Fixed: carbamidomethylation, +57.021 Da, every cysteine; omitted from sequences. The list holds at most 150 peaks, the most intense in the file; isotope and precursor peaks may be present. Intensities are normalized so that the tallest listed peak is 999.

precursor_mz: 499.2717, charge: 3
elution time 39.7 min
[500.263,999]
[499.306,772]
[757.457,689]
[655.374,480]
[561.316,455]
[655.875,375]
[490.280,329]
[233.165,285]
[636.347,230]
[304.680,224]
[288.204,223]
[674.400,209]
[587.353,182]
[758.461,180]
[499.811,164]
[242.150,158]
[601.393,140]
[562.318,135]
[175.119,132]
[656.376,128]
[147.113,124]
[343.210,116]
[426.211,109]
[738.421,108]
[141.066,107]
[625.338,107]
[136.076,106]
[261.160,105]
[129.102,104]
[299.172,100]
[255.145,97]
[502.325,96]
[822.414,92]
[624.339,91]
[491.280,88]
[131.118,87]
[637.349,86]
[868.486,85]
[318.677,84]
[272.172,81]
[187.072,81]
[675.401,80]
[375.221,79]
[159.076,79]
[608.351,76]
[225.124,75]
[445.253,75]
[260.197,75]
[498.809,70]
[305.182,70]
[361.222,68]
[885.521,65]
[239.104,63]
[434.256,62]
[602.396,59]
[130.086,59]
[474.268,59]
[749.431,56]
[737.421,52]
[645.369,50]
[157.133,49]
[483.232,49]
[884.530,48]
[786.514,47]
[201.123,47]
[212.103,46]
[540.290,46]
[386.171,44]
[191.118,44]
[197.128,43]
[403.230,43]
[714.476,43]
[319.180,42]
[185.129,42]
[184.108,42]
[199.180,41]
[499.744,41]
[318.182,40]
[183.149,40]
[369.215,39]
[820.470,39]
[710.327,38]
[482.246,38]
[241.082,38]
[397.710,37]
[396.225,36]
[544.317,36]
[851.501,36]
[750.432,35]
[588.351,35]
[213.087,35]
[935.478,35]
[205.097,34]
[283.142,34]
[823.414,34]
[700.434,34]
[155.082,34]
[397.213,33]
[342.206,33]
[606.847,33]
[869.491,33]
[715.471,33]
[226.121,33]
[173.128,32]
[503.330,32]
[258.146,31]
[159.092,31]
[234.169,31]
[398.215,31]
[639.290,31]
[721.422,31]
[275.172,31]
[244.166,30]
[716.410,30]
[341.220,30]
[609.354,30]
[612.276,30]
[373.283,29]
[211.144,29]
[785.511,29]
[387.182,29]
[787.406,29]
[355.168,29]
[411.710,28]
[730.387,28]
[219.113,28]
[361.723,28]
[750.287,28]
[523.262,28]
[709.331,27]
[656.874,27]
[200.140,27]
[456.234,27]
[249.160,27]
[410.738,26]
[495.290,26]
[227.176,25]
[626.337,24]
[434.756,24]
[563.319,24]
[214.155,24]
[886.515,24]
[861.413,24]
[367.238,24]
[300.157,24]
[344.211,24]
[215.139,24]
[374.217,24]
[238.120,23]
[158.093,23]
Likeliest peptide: ADPGRDPLLAFAPR [0.99]
Modified residues: none | Explained intensity: 30% | Cleavages seen: 10 of 13 | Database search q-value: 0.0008 | From protein: Leucine zipper putative tumor suppressor 3 (LZTS3, O60299) | Protein positions: 11-24 | Neutral mass: 1494.793 Da
Peak annotations: 158.093 -> y1-NH3+; 159.076 -> a2+; 175.119 -> y1+; 187.072 -> b2+; 255.145 -> y2-NH3+; 272.172 -> y2+; 343.210 -> y3+; 344.211 -> y3+ isotope; 355.168 -> b7++; 411.710 -> b8++; 426.211 -> int DPGR; 434.256 -> y8-NH3++; 434.756 -> y8-NH3++ isotope; 490.280 -> y4+; 491.280 -> y4+ isotope; 523.262 -> int PGRDP; 561.316 -> y5+; 562.318 -> y5+ isotope; 563.319 -> y5+ 2nd isotope; 606.847 -> y11++; 612.276 -> b6+; 636.347 -> int PGRDPL; 637.349 -> int PGRDPL isotope; 655.374 -> y12++; 655.875 -> y12++ isotope; 656.376 -> y12++ 2nd isotope; 656.874 -> y12++ 3rd isotope; 674.400 -> y6+; 675.401 -> y6+ isotope; 709.331 -> b7+; 822.414 -> b8+; 823.414 -> b8+ isotope; 884.530 -> y8+

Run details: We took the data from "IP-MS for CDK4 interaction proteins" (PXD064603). Origin (species): Homo sapiens. Cleaved with trypsin. Which instrument and fragmentation? Orbitrap Fusion Lumos and HCD.